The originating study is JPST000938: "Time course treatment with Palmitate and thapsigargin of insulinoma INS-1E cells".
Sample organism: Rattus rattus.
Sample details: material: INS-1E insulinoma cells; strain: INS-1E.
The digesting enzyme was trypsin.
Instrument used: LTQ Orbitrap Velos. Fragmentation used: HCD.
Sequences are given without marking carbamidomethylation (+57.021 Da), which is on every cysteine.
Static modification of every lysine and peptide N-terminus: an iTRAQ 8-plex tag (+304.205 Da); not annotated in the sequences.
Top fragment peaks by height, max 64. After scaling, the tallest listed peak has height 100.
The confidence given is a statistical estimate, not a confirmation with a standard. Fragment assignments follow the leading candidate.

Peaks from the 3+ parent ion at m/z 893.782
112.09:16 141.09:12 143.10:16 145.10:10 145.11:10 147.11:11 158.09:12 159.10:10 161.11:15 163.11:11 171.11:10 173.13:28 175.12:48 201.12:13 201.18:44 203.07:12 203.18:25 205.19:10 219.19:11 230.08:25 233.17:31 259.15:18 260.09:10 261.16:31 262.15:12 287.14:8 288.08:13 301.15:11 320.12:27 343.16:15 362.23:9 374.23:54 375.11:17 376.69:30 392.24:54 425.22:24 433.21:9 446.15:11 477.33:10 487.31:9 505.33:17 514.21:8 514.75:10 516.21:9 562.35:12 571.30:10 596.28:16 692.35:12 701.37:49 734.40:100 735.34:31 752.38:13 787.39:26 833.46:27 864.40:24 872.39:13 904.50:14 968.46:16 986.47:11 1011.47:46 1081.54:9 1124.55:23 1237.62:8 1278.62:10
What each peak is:
Imm-R-NH3	112.09
y1-NH3	158.09
internal-LG	171.11
y1	175.12
internal-SD	203.07
internal-GGD	230.08
internal-FL-CO	233.17
internal-SDG	260.09
internal-FL	261.16
y2	262.15
internal-DGD	288.08
internal-GDF	320.12
internal-LGGD	343.16
internal-SDGD	375.11
y6^2+	376.69
b1	392.24
y3	425.22
internal-GDFL	433.21
a2	477.33
b2-H2O	487.31
b2	505.33
y8^2+	514.75
b3	562.35
y9^2+	571.30
y11-H2O^2+	692.35
y11^2+	701.37
b5	734.40
y6-NH3	735.34
y6	752.38
y13^2+	787.39
b6	833.46
y7-NH3	864.40
b7	904.50
y8-NH3	1011.47
y9-NH3	1124.55
y10-NH3	1237.62
b11	1278.62
Candidate peptides: {"SLGGDVASDGDFLIFEGNRYSR": "confident, 99%"}
Calculated monoisotopic mass: 2678.3243 Da
Intensity explained: 67%
Cleavages seen: 14 of 21
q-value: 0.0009
From protein: Transcription elongation factor SPT5 (Supt5h, A0A8I5ZR84)
Residues: 346-367
Neutral mass: 2678.324 Da